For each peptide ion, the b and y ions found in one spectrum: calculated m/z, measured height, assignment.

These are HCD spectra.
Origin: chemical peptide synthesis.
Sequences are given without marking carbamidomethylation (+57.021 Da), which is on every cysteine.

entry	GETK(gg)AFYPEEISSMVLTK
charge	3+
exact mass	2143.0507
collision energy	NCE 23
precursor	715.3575
mass/charge,intensity,assignment
147.113,9,y1
187.071,15,b2
248.160,9,y2
288.119,4,b3
361.245,7,y3
439.754,4,y8(2+)
456.217,4,b7(2+)
460.313,6,y4
504.276,2,y9(2+)
504.743,3,b8(2+)
530.257,8,b4
569.264,6,b9(2+)
591.353,9,y5
601.294,9,b5
617.323,100,y11(2+)
633.786,15,b10(2+)
678.385,28,y6
690.328,6,b11(2+)
698.855,26,y12(2+)
733.844,3,b12(2+)
748.362,25,b6
765.417,74,y7
878.502,24,y8
911.426,51,b7
928.977,8,y15(2+)
979.501,13,y16(2+)
1007.544,21,y9
1136.587,7,y10
1233.640,16,y11
1266.564,12,b10

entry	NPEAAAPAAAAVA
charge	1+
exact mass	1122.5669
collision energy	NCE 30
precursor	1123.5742
mass/charge,intensity,assignment
212.103,25,b2
341.146,18,b3
412.183,32,b4
483.220,85,b5
554.257,100,b6
570.325,54,y7
651.310,8,b7
722.347,10,b8
793.384,17,b9
864.421,12,b10
935.458,16,b11

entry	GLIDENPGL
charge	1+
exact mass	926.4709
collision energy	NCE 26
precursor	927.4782
mass/charge,intensity,assignment
171.113,5,b2
284.197,11,b3
286.176,100,y3
399.224,14,b4
400.219,44,y4
528.266,20,b5
642.309,67,b6
644.289,6,y6
739.362,10,b7
757.373,6,y7
796.384,10,b8

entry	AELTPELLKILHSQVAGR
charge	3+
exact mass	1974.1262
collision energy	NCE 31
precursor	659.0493
mass/charge,intensity,assignment
175.119,2,y1
201.087,38,b2
303.178,3,y3
314.171,18,b3
402.246,3,y4
415.219,13,b4
530.305,4,y5
554.833,6,y10(2+)
611.375,7,y11(2+)
617.337,17,y6
667.917,12,y12(2+)
732.438,6,y13(2+)
754.395,22,y7
780.965,100,y14(2+)
787.451,2,b14(2+)
831.489,26,y15(2+)
867.480,19,y8
888.031,15,y16(2+)
980.564,15,y9
1108.659,7,y10
1221.743,3,y11

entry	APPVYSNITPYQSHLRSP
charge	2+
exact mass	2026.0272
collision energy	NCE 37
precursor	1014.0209
mass/charge,intensity,assignment
169.097,74,b2
266.150,49,b3
359.204,13,y3
365.218,37,b4
472.288,7,y4
528.282,14,b5
609.347,12,y5
696.379,15,y6
824.437,11,y7
978.502,29,y17(2+)
987.501,14,y8
1084.553,100,y9
1185.601,59,y10
1298.685,23,y11
1412.728,18,y12
1499.760,40,y13
1662.823,27,y14
1858.945,31,y16

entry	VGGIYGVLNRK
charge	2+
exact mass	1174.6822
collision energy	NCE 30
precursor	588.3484
mass/charge,intensity,assignment
157.097,8,b2
214.119,35,b3
303.214,2,y2
327.203,25,b4
343.719,2,y6(2+)
417.257,12,y3
425.251,32,y7(2+)
481.793,8,y8(2+)
490.266,10,b5
510.303,30,y9(2+)
530.341,30,y4
538.814,58,y10(2+)
547.287,5,b6
629.409,12,y5
646.356,8,b7
686.431,77,y6
849.494,100,y7
962.578,2,y8
1019.600,5,y9
1076.621,10,y10

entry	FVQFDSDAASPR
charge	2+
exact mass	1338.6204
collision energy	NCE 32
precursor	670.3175
mass/charge,intensity,assignment
175.119,25,y1
247.144,34,b2
272.172,21,y2
359.204,25,y3
375.203,31,b3
430.241,21,y4
501.278,49,y5
522.271,3,b4
547.249,4,y10(2+)
616.305,19,y6
703.337,48,y7
818.364,66,y8
965.432,100,y9
1093.491,58,y10
1192.559,2,y11

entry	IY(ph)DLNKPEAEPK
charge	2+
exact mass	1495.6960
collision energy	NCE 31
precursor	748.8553
mass/charge,intensity,assignment
147.113,7,y1
244.166,100,y2
357.121,26,b2
373.208,4,y3
444.245,13,y4
456.743,1,y8(2+)
472.148,69,b3
513.285,2,y9(2+)
570.798,11,y10(2+)
573.288,3,y5
585.232,21,b4
627.276,3,b10(2+)
670.341,67,y6
675.802,2,b11(2+)
692.313,28,y11(2+)
699.275,15,b5
798.436,20,y7
827.370,6,b6
912.479,25,y8
1025.563,12,y9
1053.465,5,b8
1124.502,4,b9
1140.589,18,y10
1253.545,29,b10
1383.619,3,y11

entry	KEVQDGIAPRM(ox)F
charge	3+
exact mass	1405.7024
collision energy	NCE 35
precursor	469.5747
mass/charge,intensity,assignment
166.086,17,y1
243.140,8,b4(2+)
258.145,7,b2
283.641,44,y4(2+)
300.653,15,b5(2+)
313.122,2,y2
319.160,18,y5(2+)
329.164,5,b6(2+)
357.213,19,b3
469.223,10,y3
485.272,16,b4
566.276,100,y4
600.299,9,b5
637.313,58,y5
657.320,50,b6
750.397,3,y6
770.404,19,b7

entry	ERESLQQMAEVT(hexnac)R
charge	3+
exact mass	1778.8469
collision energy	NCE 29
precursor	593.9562
mass/charge,intensity,assignment
175.119,19,y1
372.188,16,b6(2+)
436.217,30,b7(2+)
501.737,17,b8(2+)
578.314,19,y3
615.310,39,b5
707.357,49,y4
743.368,52,b6
778.394,100,y5
871.427,53,b7
909.435,42,y6
1002.467,6,b8
1037.493,18,y7
1202.547,5,b10